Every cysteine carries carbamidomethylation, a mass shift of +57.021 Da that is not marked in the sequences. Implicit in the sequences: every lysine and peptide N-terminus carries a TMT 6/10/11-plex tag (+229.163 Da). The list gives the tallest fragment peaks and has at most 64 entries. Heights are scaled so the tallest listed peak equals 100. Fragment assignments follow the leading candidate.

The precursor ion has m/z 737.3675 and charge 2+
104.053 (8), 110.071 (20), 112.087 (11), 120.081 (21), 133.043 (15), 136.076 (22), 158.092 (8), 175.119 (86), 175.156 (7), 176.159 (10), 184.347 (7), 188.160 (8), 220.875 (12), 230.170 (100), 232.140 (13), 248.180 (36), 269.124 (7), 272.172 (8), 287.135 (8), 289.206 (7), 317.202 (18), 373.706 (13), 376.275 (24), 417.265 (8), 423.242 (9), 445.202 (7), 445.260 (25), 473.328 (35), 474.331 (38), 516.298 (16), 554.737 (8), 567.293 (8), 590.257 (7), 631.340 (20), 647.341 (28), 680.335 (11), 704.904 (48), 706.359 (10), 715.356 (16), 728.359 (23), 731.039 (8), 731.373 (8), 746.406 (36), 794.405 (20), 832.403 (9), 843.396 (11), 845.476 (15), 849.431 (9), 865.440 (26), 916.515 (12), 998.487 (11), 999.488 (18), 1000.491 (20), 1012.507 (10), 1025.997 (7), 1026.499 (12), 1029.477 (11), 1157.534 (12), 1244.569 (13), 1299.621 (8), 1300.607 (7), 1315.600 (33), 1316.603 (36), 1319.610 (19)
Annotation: 175.119 [y1 +R]; 680.335 [y6]; 843.396 [y7 +Y]; 1029.477 [y8 +W]; 1157.534 [y10 +GA]; 317.202 [b1 +S]; 445.260 [b3 +GA]; 631.340 [b4 +W]; 794.405 [b5 +Y]; 865.440 [b6 +A]; 1012.507 [b7 +F]; 1299.621 [b10 +GTE]; 158.092 [y1-NH3]; 287.135 [y2-NH3]; 445.202 [y4-NH3]; 289.206 [a1]; 417.265 [a3]; 728.359 [precursor-H2O++]; 112.087 [Imm-R-NH3]; 120.081 [Imm-F]; 136.076 [Imm-Y]; 230.170 [cleaved tag]
Rank 1: SGAWYAFGTER
Assignment confidence: confident
Could also be: n/a
PTMs: only the fixed ones
Chemical formula: C65[13C]4H97N16[15N]O19
Precursor mass error: -3.2 ppm
Share of listed intensity explained: 41%
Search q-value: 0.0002
From protein: Protein RecA (recA, A0ABX6NL52)
Organism: Oceanidesulfovibrio marinus
Precursor neutral mass: 1472.720 Da

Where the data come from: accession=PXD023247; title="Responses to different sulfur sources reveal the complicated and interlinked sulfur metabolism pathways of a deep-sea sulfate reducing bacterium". Taxon: Oceanidesulfovibrio marinus. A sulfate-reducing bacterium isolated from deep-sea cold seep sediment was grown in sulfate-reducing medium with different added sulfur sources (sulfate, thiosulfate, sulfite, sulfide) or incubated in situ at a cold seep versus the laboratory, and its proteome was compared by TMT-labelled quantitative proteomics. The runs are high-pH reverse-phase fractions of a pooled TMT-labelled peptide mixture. Sample details: run type: fraction series; strain: CS1; material: cells. Peptides were produced with trypsin as the protease. Measured on Q Exactive Plus (HCD).